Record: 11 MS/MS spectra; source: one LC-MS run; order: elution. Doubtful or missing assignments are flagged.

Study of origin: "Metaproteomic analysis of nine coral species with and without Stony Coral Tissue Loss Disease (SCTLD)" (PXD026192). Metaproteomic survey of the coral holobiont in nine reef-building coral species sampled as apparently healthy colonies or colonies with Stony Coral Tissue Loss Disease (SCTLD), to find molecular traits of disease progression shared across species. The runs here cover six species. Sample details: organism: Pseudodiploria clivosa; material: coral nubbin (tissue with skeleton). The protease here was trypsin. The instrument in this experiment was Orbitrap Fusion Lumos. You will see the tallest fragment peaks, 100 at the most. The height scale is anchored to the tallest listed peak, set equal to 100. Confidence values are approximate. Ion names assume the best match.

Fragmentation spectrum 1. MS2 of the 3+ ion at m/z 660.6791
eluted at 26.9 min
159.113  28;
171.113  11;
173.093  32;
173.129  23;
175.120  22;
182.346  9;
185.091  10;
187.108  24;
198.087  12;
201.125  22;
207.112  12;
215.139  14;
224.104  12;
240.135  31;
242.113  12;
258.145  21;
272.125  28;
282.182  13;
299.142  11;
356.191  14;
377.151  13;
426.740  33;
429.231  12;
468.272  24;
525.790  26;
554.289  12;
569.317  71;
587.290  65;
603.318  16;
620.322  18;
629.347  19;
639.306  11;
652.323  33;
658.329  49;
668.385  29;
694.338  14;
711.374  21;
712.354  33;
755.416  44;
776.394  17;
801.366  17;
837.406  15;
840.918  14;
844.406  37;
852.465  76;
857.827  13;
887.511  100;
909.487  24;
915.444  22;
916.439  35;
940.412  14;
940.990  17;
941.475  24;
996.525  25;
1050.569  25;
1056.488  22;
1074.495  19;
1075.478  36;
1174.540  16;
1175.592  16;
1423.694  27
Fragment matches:
175.120 y1
468.272 y4
569.317 y5
668.385 y6
755.416 y7
852.465 y8
426.740 y8 2+
909.487 y9
996.525 y10
1423.694 y14
712.354 y14 2+
776.394 y15 2+
840.918 y16 2+
940.990 y18 2+
187.108 b2
429.231 b4
554.289 y11-NH3 2+
282.182 b3-H2O
159.113 a2
224.104 internal-SGP-H2O
240.135 internal-VTG-H2O
242.113 internal-SGP
258.145 internal-VTG
Candidates:
1. VSIEKPSDQSGPSVTGHVR (very high)
Molecular formula: C83H138N26O30; Share of listed intensity explained: 41%; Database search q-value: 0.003; Precursor neutral mass: 1979.015 Da

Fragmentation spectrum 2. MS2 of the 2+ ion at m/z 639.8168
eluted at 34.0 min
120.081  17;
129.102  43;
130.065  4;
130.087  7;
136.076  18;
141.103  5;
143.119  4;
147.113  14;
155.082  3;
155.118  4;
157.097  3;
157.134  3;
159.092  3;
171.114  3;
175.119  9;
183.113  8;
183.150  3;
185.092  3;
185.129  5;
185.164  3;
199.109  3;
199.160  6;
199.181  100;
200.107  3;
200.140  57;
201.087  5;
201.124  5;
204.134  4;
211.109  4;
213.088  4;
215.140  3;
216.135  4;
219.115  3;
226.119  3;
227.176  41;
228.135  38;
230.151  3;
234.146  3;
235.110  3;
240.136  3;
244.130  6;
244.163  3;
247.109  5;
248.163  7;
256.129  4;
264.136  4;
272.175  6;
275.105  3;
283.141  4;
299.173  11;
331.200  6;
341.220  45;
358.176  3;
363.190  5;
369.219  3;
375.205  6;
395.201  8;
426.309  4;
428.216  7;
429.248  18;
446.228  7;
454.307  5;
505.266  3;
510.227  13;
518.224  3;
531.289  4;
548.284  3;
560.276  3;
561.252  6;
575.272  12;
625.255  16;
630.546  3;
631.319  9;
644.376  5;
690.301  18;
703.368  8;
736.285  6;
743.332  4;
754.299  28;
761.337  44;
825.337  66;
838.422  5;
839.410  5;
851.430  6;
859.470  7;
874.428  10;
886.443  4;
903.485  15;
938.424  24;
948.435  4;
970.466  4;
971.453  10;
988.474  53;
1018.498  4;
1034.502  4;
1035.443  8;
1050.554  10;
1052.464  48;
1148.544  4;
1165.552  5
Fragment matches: none made
Candidates: unidentified
Precursor neutral mass: 1277.619 Da

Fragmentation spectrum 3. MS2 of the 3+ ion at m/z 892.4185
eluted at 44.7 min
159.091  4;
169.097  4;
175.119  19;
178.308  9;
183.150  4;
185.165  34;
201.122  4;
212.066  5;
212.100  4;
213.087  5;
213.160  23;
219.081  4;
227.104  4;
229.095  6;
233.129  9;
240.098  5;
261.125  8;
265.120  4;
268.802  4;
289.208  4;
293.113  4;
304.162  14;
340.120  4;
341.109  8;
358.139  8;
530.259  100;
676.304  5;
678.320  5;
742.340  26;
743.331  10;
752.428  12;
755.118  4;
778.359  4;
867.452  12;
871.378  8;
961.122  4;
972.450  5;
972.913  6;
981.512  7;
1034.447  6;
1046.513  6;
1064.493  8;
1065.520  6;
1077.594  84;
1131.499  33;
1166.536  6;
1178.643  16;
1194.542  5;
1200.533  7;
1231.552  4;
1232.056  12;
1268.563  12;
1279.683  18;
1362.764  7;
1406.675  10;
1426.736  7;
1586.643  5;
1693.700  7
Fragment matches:
175.119 y1
304.162 y2
530.259 y4
742.340 y6
871.378 y7
1034.447 y8
1131.499 y9
1268.563 y10
1693.700 y13
972.450 y15 2+
1231.552 y20 2+
213.160 b2
981.512 b9
1406.675 b12
1064.493 b18-NH3 2+
185.165 a2
213.087 internal-PD
219.081 internal-MS
227.104 internal-EP
233.129 internal-PY-CO
261.125 internal-PY
265.120 internal-YE-CO
293.113 internal-YE
1232.056 y20 2+ iso1
Candidates:
1. VIMSQATHLYFDHPYEPDPEER at M+1 (very high)
Molecular formula: C120H172N30O38S; Share of listed intensity explained: 55%; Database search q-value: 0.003; Precursor neutral mass: 2674.234 Da (M+1 peak)

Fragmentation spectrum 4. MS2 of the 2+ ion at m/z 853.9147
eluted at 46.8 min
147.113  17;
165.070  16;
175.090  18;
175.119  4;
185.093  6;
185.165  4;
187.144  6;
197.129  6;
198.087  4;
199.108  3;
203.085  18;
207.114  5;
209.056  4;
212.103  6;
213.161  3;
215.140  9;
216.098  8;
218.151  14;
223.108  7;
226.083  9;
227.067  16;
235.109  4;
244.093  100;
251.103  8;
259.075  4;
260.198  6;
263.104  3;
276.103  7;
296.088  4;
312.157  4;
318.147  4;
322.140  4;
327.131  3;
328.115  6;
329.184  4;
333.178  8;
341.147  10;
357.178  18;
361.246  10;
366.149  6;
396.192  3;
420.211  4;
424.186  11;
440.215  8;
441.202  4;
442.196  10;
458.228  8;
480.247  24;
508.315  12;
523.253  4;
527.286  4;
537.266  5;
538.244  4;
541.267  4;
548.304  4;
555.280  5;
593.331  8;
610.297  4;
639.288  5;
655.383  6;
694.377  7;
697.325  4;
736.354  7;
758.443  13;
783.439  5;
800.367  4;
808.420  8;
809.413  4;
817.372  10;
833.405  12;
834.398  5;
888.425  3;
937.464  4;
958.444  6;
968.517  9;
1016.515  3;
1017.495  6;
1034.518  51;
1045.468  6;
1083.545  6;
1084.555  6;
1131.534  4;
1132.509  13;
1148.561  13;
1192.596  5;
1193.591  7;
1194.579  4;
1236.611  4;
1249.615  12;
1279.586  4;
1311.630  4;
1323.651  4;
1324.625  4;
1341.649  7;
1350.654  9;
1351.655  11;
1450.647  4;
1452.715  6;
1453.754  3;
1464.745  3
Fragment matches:
147.113 y1
218.151 y2
333.178 y3
480.247 y4
593.331 y5
694.377 y6
808.420 y7
937.464 y8
1034.518 y9
1148.561 y10
1249.615 y11
1350.654 y12
244.093 b2
357.178 b3
458.228 b4
1016.515 y9-H2O
1017.495 y9-NH3
1131.534 y10-NH3
226.083 b2-H2O
227.067 b2-NH3
440.215 b4-H2O
441.202 b4-NH3
541.267 b5-H2O
216.098 a2
329.184 a3
187.144 internal-LT-CO
197.129 internal-LT-H2O
212.103 internal-NP
215.140 internal-LT
235.109 internal-FD-CO
263.104 internal-FD
341.147 internal-NPE
442.196 internal-TNPE
555.280 internal-PENTI
1351.655 y12 iso1
Candidates:
1. N(deam)QLTTNPENTIFDAK (moderate)
2. NQ(deam)LTTNPENTIFDAK (very low)
Localization is not certain.
Precursor neutral mass: 1705.815 Da

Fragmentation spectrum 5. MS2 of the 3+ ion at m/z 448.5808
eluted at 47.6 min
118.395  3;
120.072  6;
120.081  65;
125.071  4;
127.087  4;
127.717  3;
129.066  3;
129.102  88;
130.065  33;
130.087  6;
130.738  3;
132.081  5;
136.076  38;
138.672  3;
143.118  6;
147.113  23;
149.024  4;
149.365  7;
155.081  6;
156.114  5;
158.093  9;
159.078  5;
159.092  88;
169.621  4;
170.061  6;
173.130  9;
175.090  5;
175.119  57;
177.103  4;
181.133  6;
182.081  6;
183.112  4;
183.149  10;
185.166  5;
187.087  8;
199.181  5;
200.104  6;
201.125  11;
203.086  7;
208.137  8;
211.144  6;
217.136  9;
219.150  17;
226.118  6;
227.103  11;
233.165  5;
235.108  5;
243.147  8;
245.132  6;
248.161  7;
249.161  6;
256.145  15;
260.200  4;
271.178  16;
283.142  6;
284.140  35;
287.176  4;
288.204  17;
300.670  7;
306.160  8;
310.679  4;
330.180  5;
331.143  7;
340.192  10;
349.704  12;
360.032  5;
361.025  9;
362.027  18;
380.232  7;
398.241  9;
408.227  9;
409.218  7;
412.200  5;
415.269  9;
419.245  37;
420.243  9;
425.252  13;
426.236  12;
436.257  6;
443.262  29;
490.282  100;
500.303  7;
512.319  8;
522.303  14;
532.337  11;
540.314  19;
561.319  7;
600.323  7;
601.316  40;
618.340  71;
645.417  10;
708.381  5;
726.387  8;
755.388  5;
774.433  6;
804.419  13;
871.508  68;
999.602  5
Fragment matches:
175.119 y1
288.204 y2
419.245 y3
490.282 y4
618.340 y5
804.419 y6
243.147 b2
330.180 b3
443.262 b4
540.314 b5
158.093 y1-NH3
271.178 y2-NH3
601.316 y5-NH3
226.118 b2-NH3
425.252 b4-H2O
426.236 b4-NH3
522.303 b5-H2O
708.381 b6-H2O
415.269 a4
512.319 a5
173.130 internal-SI-CO
175.090 internal-AM-CO
183.112 internal-SI-H2O
183.149 internal-IP-CO
200.104 internal-QA
201.125 internal-SI
203.086 internal-AM
211.144 internal-IP
217.136 internal-ML-CO
245.132 internal-ML
256.145 internal-PW-CO
284.140 internal-PW
331.143 internal-QAM
412.200 internal-PWQ
159.092 W immonium
Candidates:
1. KNSIPWQAMLR (very high)
Molecular formula: C60H98N18O15S; Share of listed intensity explained: 51%; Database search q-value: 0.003; Precursor neutral mass: 1342.721 Da

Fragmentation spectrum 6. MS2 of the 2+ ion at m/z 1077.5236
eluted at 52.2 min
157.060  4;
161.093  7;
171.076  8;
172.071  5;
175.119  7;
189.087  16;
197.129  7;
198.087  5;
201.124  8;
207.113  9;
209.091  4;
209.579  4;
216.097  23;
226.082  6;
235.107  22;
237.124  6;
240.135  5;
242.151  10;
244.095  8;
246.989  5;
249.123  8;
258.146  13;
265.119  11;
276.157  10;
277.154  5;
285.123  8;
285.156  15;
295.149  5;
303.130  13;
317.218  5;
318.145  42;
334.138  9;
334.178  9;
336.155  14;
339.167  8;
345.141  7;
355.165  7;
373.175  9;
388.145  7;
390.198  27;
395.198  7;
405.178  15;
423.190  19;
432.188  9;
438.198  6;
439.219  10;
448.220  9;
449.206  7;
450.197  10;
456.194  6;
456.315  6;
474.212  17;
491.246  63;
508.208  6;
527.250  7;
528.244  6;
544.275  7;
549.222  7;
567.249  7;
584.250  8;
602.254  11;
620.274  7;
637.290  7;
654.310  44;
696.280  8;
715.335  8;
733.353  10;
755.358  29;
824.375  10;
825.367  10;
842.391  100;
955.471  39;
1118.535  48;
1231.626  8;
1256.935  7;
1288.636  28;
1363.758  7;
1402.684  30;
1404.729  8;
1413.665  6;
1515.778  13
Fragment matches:
276.157 y2
390.198 y3
491.246 y4
654.310 y5
755.358 y6
842.391 y7
955.471 y8
1118.535 y9
1231.626 y10
1288.636 y11
1402.684 y12
1515.778 y13
189.087 b2
336.155 b3
423.190 b4
258.146 y2-H2O
373.175 y3-NH3
637.290 y5-NH3
824.375 y7-H2O
825.367 y7-NH3
171.076 b2-H2O
318.145 b3-H2O
405.178 b4-H2O
620.274 b6-H2O
733.353 b7-H2O
161.093 a2
172.071 internal-NG
198.087 internal-SQ-H2O
201.124 internal-IS
207.113 internal-FS-CO
216.097 internal-SQ
226.082 internal-NE-H2O
235.107 internal-FS
237.124 internal-TY-CO
242.151 internal-QL
244.095 internal-NE
249.123 internal-TF
265.119 internal-TY
277.154 internal-LY
285.156 internal-LNG
303.130 internal-SSQ
334.178 internal-GLY
345.141 internal-TNE
448.220 internal-NGLY
450.197 internal-FSSQ
508.208 internal-YTNE
Candidates:
1. STFSSQLNGLYISTYTNEK at M+1 (very high)
Molecular formula: C95H145N23O34; Share of listed intensity explained: 77%; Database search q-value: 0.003; Precursor neutral mass: 2153.033 Da (M+1 peak)

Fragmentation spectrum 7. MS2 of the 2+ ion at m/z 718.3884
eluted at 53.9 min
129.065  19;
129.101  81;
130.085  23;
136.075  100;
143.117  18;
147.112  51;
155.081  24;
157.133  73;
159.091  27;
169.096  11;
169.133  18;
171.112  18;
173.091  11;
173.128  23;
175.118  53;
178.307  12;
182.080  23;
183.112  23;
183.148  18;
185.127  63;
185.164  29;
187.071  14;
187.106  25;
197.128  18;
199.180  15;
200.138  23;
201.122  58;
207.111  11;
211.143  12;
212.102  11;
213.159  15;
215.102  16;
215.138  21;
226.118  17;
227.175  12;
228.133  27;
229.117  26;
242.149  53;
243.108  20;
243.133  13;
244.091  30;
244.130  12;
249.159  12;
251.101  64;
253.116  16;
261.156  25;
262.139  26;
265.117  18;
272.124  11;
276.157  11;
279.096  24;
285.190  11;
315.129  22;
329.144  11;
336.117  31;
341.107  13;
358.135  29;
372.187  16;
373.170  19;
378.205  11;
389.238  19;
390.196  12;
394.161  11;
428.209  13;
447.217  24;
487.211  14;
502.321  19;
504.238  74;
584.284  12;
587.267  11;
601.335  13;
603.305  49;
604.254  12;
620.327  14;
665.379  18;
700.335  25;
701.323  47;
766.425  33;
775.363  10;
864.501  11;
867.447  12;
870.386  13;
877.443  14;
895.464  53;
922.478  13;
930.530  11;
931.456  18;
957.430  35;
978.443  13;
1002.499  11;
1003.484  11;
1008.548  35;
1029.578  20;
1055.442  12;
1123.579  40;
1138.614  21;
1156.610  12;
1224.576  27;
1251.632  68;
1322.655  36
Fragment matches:
147.112 y1
276.157 y2
389.238 y3
502.321 y4
665.379 y5
895.464 y7
1008.548 y8
1123.579 y9
1251.632 y11
1322.655 y12
185.127 b2
242.149 b3
428.209 b5
129.101 y1-H2O
130.085 y1-NH3
877.443 y7-H2O
157.133 a2
244.091 internal-GAD
315.129 internal-AGAD
394.161 internal-E(me)SY
136.075 Y immonium
Candidates:
1. LAGADIE(me)SYLLEK (low)
Precursor neutral mass: 1434.762 Da

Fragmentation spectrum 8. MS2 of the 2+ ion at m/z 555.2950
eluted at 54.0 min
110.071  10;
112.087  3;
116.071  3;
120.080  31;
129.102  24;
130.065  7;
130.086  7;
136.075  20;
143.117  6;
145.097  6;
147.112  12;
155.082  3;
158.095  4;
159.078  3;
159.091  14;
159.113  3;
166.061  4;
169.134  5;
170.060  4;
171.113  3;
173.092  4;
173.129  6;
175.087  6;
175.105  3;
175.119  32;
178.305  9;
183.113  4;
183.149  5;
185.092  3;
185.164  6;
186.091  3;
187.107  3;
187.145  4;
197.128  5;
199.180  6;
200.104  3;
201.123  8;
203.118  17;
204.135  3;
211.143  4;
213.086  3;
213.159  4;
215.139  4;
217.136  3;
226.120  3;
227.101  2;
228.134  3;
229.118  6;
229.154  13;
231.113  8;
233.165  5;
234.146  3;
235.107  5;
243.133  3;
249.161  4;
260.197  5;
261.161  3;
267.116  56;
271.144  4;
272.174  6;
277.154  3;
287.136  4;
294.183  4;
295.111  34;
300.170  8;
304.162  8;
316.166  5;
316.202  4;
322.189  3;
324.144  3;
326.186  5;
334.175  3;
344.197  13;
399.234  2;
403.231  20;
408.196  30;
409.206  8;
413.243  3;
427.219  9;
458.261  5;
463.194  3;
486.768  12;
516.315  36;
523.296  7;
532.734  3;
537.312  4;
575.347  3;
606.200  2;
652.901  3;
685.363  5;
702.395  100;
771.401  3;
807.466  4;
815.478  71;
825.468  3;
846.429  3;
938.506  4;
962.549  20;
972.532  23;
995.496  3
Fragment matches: none made
Candidates: no reliable match
Precursor neutral mass: 1108.575 Da

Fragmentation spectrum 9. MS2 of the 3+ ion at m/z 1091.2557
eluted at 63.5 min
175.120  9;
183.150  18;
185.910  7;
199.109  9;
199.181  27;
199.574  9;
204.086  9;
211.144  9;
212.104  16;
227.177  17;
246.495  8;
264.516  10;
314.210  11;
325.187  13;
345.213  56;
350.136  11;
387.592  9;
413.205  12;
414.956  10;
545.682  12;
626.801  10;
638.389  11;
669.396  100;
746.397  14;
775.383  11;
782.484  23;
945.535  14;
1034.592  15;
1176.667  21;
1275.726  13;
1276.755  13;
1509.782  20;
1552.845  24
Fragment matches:
345.213 y3
669.396 y6
782.484 y7
945.535 y8
1509.782 y13
227.177 b2
314.210 b3
1034.592 b9
1176.667 b11
1275.726 b12
1552.845 b14
638.389 b6-H2O
199.181 a2
183.150 internal-PL-CO
199.109 internal-PT
211.144 internal-PL
212.104 internal-PN
325.187 internal-IPN
350.136 internal-DYA
413.205 internal-PLSD
Candidates:
1. IISQLTIQHAAVNYPLSDYAQYIPNLPTK (high)
Molecular formula: C151H235N37O44; Share of listed intensity explained: 77%; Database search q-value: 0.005; Precursor neutral mass: 3270.745 Da

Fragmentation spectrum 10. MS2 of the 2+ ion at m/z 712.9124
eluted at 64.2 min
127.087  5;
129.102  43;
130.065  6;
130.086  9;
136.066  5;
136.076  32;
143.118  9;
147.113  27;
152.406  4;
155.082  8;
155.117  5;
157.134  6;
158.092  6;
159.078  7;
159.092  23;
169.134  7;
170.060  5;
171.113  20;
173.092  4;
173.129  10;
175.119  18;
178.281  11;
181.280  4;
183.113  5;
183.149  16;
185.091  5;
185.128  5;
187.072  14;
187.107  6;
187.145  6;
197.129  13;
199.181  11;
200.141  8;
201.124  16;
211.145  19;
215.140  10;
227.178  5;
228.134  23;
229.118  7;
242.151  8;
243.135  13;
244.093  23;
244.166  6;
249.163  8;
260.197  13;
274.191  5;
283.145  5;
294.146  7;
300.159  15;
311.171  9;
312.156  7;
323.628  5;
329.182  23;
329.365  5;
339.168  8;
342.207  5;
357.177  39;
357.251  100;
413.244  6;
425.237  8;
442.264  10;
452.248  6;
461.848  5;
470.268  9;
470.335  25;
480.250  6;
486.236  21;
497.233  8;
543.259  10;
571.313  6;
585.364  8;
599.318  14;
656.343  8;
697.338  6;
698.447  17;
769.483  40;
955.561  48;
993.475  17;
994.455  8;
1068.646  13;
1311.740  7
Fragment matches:
147.113 y1
260.197 y2
357.251 y3
470.335 y4
698.447 y6
769.483 y7
955.561 y8
1068.646 y9
1311.740 y12
171.113 b2
228.134 b3
357.177 b4
656.343 b6
129.102 y1-H2O
130.086 y1-NH3
339.168 b4-H2O
452.248 b5-H2O
143.118 a2
200.141 a3
329.182 a4
159.078 internal-GE-CO
183.149 internal-IP-CO
187.072 internal-GE
201.124 internal-VE-CO
211.145 internal-IP
215.140 internal-EL-CO
229.118 internal-VE
243.135 internal-EL
244.093 internal-GGE
486.236 internal-GELW
159.092 W immonium
Candidates:
1. LGGELWAVEIPLK (low)
2. LGGELWALDIPLK (very low)
More than one sequence is compatible with the scan.
Precursor neutral mass: 1423.810 Da

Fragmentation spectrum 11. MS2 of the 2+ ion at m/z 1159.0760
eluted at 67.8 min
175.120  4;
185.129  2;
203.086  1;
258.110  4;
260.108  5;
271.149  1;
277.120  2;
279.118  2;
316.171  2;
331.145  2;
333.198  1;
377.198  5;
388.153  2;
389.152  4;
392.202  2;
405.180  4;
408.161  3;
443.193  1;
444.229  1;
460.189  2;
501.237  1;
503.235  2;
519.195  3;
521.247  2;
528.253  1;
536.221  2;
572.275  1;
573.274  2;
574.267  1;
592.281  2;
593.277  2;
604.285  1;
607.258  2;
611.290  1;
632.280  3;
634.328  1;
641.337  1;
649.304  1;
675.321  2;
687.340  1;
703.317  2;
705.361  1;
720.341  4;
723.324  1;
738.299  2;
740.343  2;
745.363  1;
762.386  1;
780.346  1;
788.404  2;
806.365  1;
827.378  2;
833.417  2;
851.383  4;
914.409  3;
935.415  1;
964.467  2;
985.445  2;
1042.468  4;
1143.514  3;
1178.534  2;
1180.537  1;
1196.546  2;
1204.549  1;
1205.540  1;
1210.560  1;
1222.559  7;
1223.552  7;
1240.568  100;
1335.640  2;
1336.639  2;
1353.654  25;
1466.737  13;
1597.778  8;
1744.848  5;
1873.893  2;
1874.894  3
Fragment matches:
175.120 y1
593.277 y5
740.343 y6
827.378 y7
914.409 y8
985.445 y9
1042.468 y10
185.129 b2
316.171 b3
444.229 b4
573.274 b5
720.341 b6
851.383 b7
964.467 b8
611.290 y12-NH3 2+
703.317 b6-NH3
Candidates:
1. LAMQEFMILPVGASSFAEAM(ox)R at M+2 (high)
Molecular formula: C102H163N25O30S3; Share of listed intensity explained: 12%; Precursor neutral mass: 2316.137 Da (M+2 peak)